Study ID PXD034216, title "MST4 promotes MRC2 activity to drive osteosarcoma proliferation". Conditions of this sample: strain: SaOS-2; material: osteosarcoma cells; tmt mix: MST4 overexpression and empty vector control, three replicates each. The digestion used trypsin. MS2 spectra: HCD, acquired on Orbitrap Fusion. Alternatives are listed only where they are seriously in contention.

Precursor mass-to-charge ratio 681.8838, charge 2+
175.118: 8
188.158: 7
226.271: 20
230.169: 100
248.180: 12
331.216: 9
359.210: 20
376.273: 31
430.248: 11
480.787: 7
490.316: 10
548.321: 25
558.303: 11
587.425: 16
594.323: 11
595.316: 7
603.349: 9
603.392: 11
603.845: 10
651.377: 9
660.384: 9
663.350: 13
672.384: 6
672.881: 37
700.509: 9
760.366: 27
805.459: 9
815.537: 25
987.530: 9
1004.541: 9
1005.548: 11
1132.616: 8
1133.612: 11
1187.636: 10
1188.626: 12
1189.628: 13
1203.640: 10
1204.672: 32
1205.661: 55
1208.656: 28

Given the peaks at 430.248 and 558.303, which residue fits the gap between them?
Delta = 128.055; match: glutamine (Q) (residue mass 128.059).

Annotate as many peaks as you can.
m/z 376.273: y1 +K(tmt)
m/z 490.316: y2 +N
m/z 603.392: y3 +L
m/z 805.459: y5 +SD
m/z 1004.541: y7 +AQ
m/z 359.210: b1 +(tmt)-E
m/z 430.248: b2 +A
m/z 558.303: b3 +Q
m/z 760.366: b5 +SD
m/z 987.530: y7-17
m/z 331.216: a1
m/z 672.881: precursor-18^2+
m/z 230.169: intact tag
m/z 1005.548: y7 13C

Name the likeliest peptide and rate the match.
(tmt)-EAQSDLNK(tmt) (very high, 99%)

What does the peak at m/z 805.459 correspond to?
You are looking at y5 at m/z 805.459, which corresponds to the last 5 residues (SDLNK), charge 1+.

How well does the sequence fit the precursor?
The calculated m/z is 681.8851, so the error is -1.9 ppm.